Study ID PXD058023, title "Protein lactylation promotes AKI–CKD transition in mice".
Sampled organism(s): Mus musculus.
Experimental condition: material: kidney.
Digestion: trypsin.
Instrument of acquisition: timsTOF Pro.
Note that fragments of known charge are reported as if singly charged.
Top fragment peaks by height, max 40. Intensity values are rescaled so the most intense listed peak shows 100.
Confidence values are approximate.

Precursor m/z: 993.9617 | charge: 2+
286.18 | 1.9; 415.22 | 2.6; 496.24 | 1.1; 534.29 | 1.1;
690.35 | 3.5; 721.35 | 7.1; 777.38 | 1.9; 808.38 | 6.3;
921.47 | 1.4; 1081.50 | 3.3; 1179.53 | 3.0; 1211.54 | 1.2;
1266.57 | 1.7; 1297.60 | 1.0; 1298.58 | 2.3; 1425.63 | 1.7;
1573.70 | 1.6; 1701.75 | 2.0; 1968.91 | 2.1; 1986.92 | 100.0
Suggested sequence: AK(hib)EFGASEC(cam)ISPQDFSK (0.85); else other (0.15)
Calculated mass: 1985.9041 Da | Mass error: +2.4 ppm | Bonds covered: 10 of 16 | Protein match: Alcohol dehydrogenase class-3 (Adh5, P28474) | Taxon: Mus musculus | Measured neutral mass: 1985.909 Da | Residues the ladder does not order: A1-K2, G5-A6, P12-Q13, D14-K17
Peaks accounted for:
286.18 → b2
415.22 → b3
496.24 → y4
690.35 → b6
721.35 → y6
777.38 → b7
808.38 → y7
921.47 → y8
1081.50 → y9
1179.53 → b10
1266.57 → b11
1297.60 → y11
1425.63 → y13
1701.75 → y15
1986.92 → p